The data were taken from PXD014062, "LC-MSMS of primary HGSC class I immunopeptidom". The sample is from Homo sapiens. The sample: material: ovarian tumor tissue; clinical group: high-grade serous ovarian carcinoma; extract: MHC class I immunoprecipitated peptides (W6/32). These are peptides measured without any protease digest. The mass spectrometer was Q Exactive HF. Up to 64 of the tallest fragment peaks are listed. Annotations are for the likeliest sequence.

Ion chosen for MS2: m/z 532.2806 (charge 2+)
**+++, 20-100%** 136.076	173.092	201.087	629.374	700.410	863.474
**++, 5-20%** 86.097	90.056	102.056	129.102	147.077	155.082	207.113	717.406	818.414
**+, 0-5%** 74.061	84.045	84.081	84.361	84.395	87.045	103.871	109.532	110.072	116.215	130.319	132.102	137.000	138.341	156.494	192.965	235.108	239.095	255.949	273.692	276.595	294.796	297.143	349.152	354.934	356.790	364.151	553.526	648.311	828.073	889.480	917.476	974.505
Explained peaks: {"90.056": "y1 +A", "147.077": "y2 +G", "629.374": "y7", "700.410": "y8 +A", "863.474": "y9 +Y", "201.087": "b2 +AE", "364.151": "b3 +Y", "648.311": "b6 +AGR", "818.414": "b8 +LG", "917.476": "b9 +V", "974.505": "b10 +G", "173.092": "a2", "207.113": "int. YA-28", "235.108": "int. YA", "84.045": "E-18 immonium", "86.097": "L/I immonium", "102.056": "E immonium", "136.076": "Y immonium"}
Ranked matches:
#1 AEYAGRLGVGA | 99%
Chemical formula: C46H74N14O15
Theoretical neutral mass: 1062.5458 Da
Explained intensity: 88%
Backbone bonds with an ion: 7 of 10
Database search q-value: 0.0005
Observed mass: 1062.547 Da